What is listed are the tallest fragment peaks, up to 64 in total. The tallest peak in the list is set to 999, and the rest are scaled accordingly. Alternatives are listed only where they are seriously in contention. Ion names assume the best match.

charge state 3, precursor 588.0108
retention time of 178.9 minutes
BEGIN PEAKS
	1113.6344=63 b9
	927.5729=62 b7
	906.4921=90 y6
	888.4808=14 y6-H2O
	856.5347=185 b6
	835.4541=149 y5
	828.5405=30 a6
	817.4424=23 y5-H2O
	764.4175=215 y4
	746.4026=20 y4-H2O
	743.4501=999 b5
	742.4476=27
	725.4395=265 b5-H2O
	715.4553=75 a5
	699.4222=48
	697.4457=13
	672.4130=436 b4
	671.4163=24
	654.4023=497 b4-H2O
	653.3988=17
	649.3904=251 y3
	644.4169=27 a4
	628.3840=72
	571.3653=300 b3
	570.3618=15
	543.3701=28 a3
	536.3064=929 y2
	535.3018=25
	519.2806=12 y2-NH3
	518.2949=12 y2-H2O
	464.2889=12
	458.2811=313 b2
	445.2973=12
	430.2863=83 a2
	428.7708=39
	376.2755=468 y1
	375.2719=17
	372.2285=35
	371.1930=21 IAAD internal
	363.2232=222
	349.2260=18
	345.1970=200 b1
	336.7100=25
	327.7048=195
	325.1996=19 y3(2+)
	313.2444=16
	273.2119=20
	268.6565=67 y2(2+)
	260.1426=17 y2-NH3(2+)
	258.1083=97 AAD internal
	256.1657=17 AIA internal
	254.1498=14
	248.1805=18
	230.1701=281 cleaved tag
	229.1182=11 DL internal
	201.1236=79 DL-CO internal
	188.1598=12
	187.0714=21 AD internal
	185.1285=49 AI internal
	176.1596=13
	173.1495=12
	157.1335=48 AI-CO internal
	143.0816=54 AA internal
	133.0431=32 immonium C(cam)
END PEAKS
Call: (tmt)-DILTAIAADLC(cam)K(tmt) - almost certain
Modified residues: a TMT 6/10/11-plex tag on the N-terminus, carbamidomethylation on C11 and a TMT 6/10/11-plex tag on K12
Monoisotopic mass: 1761.0112 Da
Error: -0.4 ppm
Intensity explained: 88%
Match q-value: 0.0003
Species: Homo sapiens
Measured neutral mass: 1761.011 Da
Stretches of unproven order: none

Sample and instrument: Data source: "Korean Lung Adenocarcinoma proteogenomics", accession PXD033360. The biological source of the sample is Homo sapiens. Recorded for this sample: material: lung tissue; clinical group: never-smoker lung adenocarcinoma without EGFR or ALK alteration; extract: tryptic peptides, high-pH reversed-phase fraction, global proteome; fraction: 18. Proteolysis was carried out with trypsin. Instrument: Q Exactive (fragmentation by HCD).